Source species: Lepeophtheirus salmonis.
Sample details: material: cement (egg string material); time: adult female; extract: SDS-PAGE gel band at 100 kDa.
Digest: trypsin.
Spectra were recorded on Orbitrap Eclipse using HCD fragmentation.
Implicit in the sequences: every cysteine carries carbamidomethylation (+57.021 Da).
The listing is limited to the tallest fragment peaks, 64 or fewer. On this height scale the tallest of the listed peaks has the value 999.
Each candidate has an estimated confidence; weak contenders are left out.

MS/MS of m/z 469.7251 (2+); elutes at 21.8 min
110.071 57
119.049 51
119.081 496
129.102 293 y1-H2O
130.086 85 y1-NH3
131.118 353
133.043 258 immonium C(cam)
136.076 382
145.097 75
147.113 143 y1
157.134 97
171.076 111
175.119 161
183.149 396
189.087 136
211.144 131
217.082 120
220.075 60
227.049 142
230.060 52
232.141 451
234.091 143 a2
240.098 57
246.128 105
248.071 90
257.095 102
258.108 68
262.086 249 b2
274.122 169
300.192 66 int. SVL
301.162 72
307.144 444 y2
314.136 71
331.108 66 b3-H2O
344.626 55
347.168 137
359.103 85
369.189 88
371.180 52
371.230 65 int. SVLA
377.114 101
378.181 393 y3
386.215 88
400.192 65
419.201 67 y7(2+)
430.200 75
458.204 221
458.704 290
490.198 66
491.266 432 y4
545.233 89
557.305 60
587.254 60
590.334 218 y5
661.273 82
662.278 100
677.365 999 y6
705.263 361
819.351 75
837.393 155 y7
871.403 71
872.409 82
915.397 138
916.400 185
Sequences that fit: {"TCSVLACK": "very high"}
PTMs: only the fixed ones; Elemental formula: C37H67N11O13S2; Theoretical neutral mass: 937.4361 Da; Mass error: -0.5 ppm; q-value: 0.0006; Neutral mass: 937.436 Da